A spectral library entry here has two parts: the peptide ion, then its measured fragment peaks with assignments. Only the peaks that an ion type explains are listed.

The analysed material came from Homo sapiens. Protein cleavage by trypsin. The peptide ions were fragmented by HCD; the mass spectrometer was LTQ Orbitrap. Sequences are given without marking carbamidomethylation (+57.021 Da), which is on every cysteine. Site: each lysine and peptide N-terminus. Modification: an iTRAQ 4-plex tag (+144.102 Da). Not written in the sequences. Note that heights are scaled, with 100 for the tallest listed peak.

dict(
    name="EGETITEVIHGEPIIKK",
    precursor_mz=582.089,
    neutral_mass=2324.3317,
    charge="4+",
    peaks=[(110.071, 40, "imm. H"), (145.109, 19, "intact tag"), (167.093, 17, "int(HG-CO)"), (183.148, 4, "int(PI-CO)"), (195.087, 7, "int(HG)"), (211.144, 3, "int(PI)"), (246.156, 5, "a1"), (251.150, 10, "int(IH)"), (274.152, 5, "b1"), (291.214, 68, "y1"), (338.752, 8, "y3++"), (395.293, 3, "y4++"), (403.923, 21, "y8+++"), (443.820, 100, "y5++"), (460.216, 9, "b3"), (499.341, 13, "y6-H2O++"), (536.851, 35, "y7++"), (543.255, 15, "b4-H2O"), (561.264, 12, "b4"), (563.411, 14, "y2"), (577.588, 3, "prec-H2O++++"), (605.380, 34, "y8++"), (656.337, 6, "b5-H2O"), (661.920, 9, "y9++"), (674.345, 11, "b5"), (676.496, 7, "y3"), (711.458, 5, "y10++"), (720.365, 4, "b12++"), (757.383, 7, "b6-H2O"), (775.392, 5, "b6"), (789.584, 4, "y4"), (886.426, 3, "b7-H2O"), (886.631, 11, "y5"), (904.439, 8, "b7"), (1003.504, 5, "b8")]
)
Chance of being right: 99%

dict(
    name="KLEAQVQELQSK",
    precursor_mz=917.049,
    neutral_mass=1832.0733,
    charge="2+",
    peaks=[(101.071, 4, "imm. Q"), (291.217, 56, "y1"), (360.240, 7, "y2-H2O"), (378.250, 100, "y2"), (417.313, 17, "b1"), (479.301, 4, "b6++"), (488.297, 16, "y3-H2O"), (489.281, 34, "y3-NH3"), (506.307, 13, "y3"), (530.396, 12, "b2"), (619.392, 23, "y4"), (655.389, 5, "b9-H2O++"), (659.439, 30, "b3"), (730.478, 9, "b4"), (858.536, 8, "b5")]
)
Chance of being right: 99%

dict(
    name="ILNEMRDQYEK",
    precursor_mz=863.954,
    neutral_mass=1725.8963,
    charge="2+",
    peaks=[(136.075, 13, "imm. Y"), (145.109, 34, "intact tag"), (291.215, 100, "y1"), (402.247, 32, "y2-H2O"), (420.256, 28, "y2"), (485.322, 13, "b3"), (583.317, 18, "y3"), (614.362, 16, "b4"), (621.796, 9, "y8++"), (694.355, 9, "y4-NH3"), (711.378, 17, "y4")]
)
Chance of being right: 99%

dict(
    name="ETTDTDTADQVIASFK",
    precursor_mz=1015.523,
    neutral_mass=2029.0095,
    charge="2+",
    peaks=[(120.080, 14, "imm. F"), (199.071, 5, "int(TD-H2O)"), (217.081, 5, "int(TD)"), (246.160, 20, "a1"), (274.154, 17, "b1"), (291.218, 94, "y1"), (375.203, 17, "b2"), (438.286, 86, "y2"), (458.238, 7, "b3-H2O"), (476.250, 8, "b3"), (507.307, 7, "y3-H2O"), (525.318, 100, "y3"), (573.268, 11, "b4-H2O"), (578.346, 6, "y4-H2O"), (591.278, 80, "b4"), (596.356, 68, "y4"), (674.315, 6, "b5-H2O"), (692.320, 7, "b5"), (709.439, 44, "y5"), (807.349, 20, "b6"), (808.502, 6, "y6")]
)
Chance of being right: 90%